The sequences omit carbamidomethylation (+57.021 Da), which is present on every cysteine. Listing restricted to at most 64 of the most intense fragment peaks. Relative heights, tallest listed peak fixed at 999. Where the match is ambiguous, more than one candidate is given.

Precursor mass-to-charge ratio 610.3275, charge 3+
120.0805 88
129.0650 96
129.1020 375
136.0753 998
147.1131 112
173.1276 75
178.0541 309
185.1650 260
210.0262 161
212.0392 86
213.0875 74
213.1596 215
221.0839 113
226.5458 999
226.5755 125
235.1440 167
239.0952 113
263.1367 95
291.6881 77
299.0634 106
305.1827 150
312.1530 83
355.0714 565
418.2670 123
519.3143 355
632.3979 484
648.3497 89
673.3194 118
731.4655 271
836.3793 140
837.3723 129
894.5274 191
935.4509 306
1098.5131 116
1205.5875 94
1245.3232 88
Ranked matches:
1) GAAEKSEYVYVITISAK: 0.99
Molecular formula: C83H133N19O27; Monoisotopic mass: 1827.9618 Da; Error: -0.6 ppm; Matched intensity: 54%; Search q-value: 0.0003; Residues the ladder does not order: G1-A2, A3-E7, S15-A16
Peak annotations: 147.1131 -> y1 +K, 305.1827 -> y3 +SA, 418.2670 -> y4 +I, 519.3143 -> y5 +T, 632.3979 -> y6 +I, 731.4655 -> y7 +V, 894.5274 -> y8 +Y, 129.0650 -> b2 +GA, 673.3194 -> b7, 836.3793 -> b8 +Y, 935.4509 -> b9 +V, 1098.5131 -> b10 +Y, 129.1020 -> y1-H2O, 185.1650 -> int. VI-CO, 213.1596 -> int. VI, 136.0753 -> imm. Y

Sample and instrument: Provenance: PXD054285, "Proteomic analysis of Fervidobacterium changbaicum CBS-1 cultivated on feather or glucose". Organism: Fervidobacterium changbaicum. Comparative shotgun proteomics of the thermophilic bacterium Fervidobacterium changbaicum CBS-1 grown anaerobically on chicken feather or glucose as sole carbon source. Cellular proteome and exoproteome were analysed to find enzymes involved in feather keratin degradation. Conditions of this sample: strain: CBS-1; genome: CP026721. Digestion enzyme: trypsin. The measurements were made on Orbitrap Exploris 480.